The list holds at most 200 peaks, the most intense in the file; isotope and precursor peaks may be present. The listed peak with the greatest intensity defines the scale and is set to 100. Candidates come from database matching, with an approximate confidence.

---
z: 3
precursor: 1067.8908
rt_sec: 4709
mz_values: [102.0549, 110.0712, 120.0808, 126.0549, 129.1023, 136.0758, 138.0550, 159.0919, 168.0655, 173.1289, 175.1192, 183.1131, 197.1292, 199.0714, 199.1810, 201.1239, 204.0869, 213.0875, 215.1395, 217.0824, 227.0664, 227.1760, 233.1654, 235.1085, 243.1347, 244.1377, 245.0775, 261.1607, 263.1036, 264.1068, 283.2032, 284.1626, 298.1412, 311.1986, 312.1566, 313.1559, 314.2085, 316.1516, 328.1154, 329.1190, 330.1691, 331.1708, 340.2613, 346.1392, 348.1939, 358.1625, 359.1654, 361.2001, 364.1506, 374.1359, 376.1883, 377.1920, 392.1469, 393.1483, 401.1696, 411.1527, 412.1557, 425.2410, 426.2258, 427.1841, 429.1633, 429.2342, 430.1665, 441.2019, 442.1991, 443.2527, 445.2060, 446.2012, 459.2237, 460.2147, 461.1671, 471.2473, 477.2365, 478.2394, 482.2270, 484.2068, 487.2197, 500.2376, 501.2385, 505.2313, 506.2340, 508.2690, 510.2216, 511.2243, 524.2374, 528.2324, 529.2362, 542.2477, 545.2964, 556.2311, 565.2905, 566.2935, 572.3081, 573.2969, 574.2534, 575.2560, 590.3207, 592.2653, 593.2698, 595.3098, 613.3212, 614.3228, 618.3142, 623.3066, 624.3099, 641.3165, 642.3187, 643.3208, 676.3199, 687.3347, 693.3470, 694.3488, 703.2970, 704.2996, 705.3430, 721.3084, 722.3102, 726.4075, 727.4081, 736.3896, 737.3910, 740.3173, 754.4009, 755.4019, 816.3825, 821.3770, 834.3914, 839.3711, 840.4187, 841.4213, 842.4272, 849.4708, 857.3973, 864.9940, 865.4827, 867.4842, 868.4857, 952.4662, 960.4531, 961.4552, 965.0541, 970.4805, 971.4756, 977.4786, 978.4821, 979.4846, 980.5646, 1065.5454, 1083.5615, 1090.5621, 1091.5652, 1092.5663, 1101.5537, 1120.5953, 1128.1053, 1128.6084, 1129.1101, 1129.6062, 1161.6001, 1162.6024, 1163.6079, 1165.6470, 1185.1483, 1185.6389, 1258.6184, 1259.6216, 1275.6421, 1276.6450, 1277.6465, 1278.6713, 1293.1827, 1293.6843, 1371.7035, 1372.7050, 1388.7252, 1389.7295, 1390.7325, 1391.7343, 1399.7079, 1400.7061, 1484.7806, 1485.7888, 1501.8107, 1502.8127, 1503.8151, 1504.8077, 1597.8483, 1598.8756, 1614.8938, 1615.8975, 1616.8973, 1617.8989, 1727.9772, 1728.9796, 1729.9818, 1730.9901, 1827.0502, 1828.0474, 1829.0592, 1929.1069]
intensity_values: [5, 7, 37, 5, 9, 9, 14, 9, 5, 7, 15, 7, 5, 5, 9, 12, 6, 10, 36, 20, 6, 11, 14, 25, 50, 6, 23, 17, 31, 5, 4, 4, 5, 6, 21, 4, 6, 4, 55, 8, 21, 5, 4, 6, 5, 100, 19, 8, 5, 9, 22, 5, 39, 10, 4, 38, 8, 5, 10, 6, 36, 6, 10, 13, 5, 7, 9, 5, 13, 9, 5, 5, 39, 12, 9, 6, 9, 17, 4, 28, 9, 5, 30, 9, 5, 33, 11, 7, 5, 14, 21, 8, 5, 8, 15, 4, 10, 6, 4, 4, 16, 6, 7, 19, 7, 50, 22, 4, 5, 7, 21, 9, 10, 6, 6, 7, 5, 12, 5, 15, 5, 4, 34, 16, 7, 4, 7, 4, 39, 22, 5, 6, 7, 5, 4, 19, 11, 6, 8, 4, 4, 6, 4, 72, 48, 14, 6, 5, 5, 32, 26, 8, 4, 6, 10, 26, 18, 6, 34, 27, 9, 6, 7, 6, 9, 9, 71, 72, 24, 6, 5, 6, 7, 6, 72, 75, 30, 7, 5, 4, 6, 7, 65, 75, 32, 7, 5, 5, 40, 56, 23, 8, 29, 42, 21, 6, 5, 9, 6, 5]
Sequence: IEDFLSELPDDTVLLLLNAIHFQGFWR (prob. 99%)
Calculated monoisotopic mass: 3200.6546 Da
Precursor mass error: -1.3 ppm
Bonds covered: 22 of 26
Protein match: Alpha-2-antiplasmin isoform X1 (SERPINF2, A0A6J2B382)
Taxon: Zalophus californianus
Measured neutral mass: 3200.651 Da
Residues the ladder does not order: I1-E2, P9-T12
Explained peaks:
- y1, 175.1192
- y2, 361.2001
- y3, 508.2690
- y4, 565.2905
- y5, 693.3470
- y6, 840.4187
- y7, 977.4786
- y8, 1090.5621
- y9, 1161.6001
- y10, 1275.6421
- y11, 1388.7252
- y12, 1501.8107
- y13, 1614.8938
- y14, 1727.9772
- y15, 1827.0502
- y19++, 1128.1053
- b2, 243.1347
- b3, 358.1625
- b4, 505.2313
- b5, 618.3142
- b6, 705.3430
- b7, 834.3914
- y5-NH3, 676.3199
- y7-NH3, 960.4531
- y10-NH3, 1258.6184
- y11-NH3, 1371.7035
- y12-NH3, 1484.7806
- b4-H2O, 487.2197
- b6-H2O, 687.3347
- b7-H2O, 816.3825
- a2, 215.1395
- a3, 330.1691
- a4, 477.2365
- a5, 590.3207
- LS-CO internal, 173.1289
- LS-H2O internal, 183.1131
- SE-H2O internal, 199.0714
- LL-CO internal, 199.1810
- LS internal, 201.1239
- PD internal, 213.0875
- SE internal, 217.0824
- ED-H2O internal, 227.0664
- LL internal, 227.1760
- FL-CO internal, 233.1654
- DF-CO internal, 235.1085
- ED internal, 245.0775
- FL internal, 261.1607
- DF internal, 263.1036
- DTV-H2O internal, 298.1412
- TVL internal, 314.2085
- DTV internal, 316.1516
- PDD internal, 328.1154
- LLL internal, 340.2613
- FLS internal, 348.1939
- EDF-H2O internal, 374.1359
- DFL internal, 376.1883
- EDF internal, 392.1469
- PDDT internal, 429.1633
- DTVL internal, 429.2342
- LPDD internal, 441.2019
- LSEL internal, 443.2527
- PDDTV internal, 528.2324
- PDDTVL internal, 641.3165
- imm. E, 102.0549
- imm. H, 110.0712
- imm. F, 120.0808
- imm. W, 159.0919
- b2 isotope, 244.1377
- DF internal isotope, 264.1068
- PDD internal isotope, 329.1190
- a3 isotope, 331.1708
- b3 isotope, 359.1654
- DFL internal isotope, 377.1920
- EDF internal isotope, 393.1483
- PDDT internal isotope, 430.1665
- a4 isotope, 478.2394
- b4 isotope, 506.2340
- PDDTV internal isotope, 529.2362
- y4 isotope, 566.2935
- PDDTVL internal isotope, 642.3187
- PDDTVL internal 2nd isotope, 643.3208
- y5 isotope, 694.3488
- y6 isotope, 841.4213
- y6 2nd isotope, 842.4272
- y7-NH3 isotope, 961.4552
- y7 isotope, 978.4821
- y7 2nd isotope, 979.4846
- y8 isotope, 1091.5652
- y8 2nd isotope, 1092.5663
- y19++ isotope, 1128.6084
- y19++ 2nd isotope, 1129.1101
- y19++ 3rd isotope, 1129.6062
- y9 isotope, 1162.6024
- y9 2nd isotope, 1163.6079
- y10-NH3 isotope, 1259.6216
- y10 isotope, 1276.6450
- y10 2nd isotope, 1277.6465
- y11-NH3 isotope, 1372.7050
- y11 isotope, 1389.7295
- y11 2nd isotope, 1390.7325
- y11 3rd isotope, 1391.7343
- y12-NH3 isotope, 1485.7888
- y12 isotope, 1502.8127
- y12 2nd isotope, 1503.8151
- y12 3rd isotope, 1504.8077
- y13 isotope, 1615.8975
- y13 2nd isotope, 1616.8973
- y13 3rd isotope, 1617.8989
- y14 isotope, 1728.9796
- y14 2nd isotope, 1729.9818
- y14 3rd isotope, 1730.9901
- y15 isotope, 1828.0474
- y15 2nd isotope, 1829.0592

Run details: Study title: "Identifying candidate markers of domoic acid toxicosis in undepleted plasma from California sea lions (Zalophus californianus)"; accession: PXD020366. The sample under study is from Zalophus californianus. Experimental condition: material: plasma, undepleted. enzyme=trypsin. For these measurements the instrument was Orbitrap Fusion Lumos.